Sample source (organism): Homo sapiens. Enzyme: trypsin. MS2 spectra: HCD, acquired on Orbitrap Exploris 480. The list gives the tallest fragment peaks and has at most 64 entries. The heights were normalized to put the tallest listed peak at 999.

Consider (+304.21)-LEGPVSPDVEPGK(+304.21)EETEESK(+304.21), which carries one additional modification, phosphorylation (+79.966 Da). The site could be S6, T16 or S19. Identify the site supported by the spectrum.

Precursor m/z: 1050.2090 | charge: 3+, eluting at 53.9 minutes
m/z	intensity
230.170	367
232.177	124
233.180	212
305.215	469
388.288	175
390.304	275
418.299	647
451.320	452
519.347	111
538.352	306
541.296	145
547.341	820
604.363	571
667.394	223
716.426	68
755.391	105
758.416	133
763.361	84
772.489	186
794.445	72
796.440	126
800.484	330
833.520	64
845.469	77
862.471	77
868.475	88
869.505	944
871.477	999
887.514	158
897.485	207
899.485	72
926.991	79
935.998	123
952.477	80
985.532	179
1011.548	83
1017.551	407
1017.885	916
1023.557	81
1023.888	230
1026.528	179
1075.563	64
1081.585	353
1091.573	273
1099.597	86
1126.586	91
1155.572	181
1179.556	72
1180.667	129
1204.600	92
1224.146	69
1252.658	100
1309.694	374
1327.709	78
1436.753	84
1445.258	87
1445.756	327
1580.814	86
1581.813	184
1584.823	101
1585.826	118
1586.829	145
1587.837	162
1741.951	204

For y10++ at 871.477, y5 at 897.485 and y14++ at 1091.573, S6 gives a match and placement on T16 gives none. S6, not S19, is consistent with y2 at 538.352, y10++ at 871.477 and y14++ at 1091.573. (+304.21)-LEGPVS(+79.97)PDVEPGK(+304.21)EETEESK(+304.21), with S6 as the site.

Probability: 99%
Labelled peaks: {"y1": 451.32, "y2": 538.35, "y3": 667.39, "y4": 796.44, "y5": 897.49, "y6": 1026.53, "y7": 1155.57, "y8++": 794.45, "y10": 1741.95, "y10++": 871.48, "y11++": 936.00, "y12++": 985.53, "y14++": 1091.57, "b1": 418.30, "b2": 547.34, "b3": 604.36, "b5": 800.48, "b8": 1179.56, "y10-H2O++": 862.47, "y11-H2O++": 926.99, "y17-H3PO4++": 1224.15, "y18-H3PO4++": 1252.66, "b6-H3PO4": 869.51, "b8-H3PO4": 1081.59, "b10-H3PO4": 1309.69, "a1": 390.30, "a2": 519.35, "a5": 772.49, "precursor-H3PO4+++": 1017.55, "EPGK(+304.21) internal": 716.43, "PGK(+304.21)EE internal": 845.47, "intact tag": 305.22, "precursor-H3PO4+++ M+1": 1017.89}